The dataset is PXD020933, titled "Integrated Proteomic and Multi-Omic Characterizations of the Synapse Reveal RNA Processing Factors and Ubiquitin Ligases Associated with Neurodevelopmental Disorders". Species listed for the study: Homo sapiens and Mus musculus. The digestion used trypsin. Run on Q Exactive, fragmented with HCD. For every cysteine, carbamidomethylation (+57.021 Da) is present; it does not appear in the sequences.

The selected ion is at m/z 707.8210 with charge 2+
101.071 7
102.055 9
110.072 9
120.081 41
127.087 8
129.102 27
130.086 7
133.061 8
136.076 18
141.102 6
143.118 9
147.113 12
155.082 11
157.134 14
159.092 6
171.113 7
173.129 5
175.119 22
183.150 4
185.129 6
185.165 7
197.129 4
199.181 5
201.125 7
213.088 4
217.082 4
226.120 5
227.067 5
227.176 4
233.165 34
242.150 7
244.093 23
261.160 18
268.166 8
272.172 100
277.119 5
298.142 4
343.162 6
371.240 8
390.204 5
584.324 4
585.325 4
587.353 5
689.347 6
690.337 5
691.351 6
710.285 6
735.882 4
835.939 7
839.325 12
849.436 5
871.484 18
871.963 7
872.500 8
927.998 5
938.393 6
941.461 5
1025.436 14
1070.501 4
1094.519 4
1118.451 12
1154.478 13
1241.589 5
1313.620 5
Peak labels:
175.119  y1
272.172  y2
710.285  y5
839.325  y6
938.393  y7
1025.436  y8
1154.478  y9
261.160  b2
390.204  b3
233.165  a2
213.088  int DP
217.082  int ES
277.119  int FE
102.055  immonium E
120.081  immonium F
136.076  immonium Y
Assignment: LFESVECYDPR
Probability: 99%
Modifications: only the fixed ones
Elemental formula: C62H91N15O21S
Calculated monoisotopic mass: 1413.6235 Da
Mass error: +2.8 ppm
Intensity explained: 46%
Backbone bonds with an ion: 7 of 10
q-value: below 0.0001
Observed mass: 1413.627 Da
Residues whose order the peaks leave open: L1-F2, C7-D9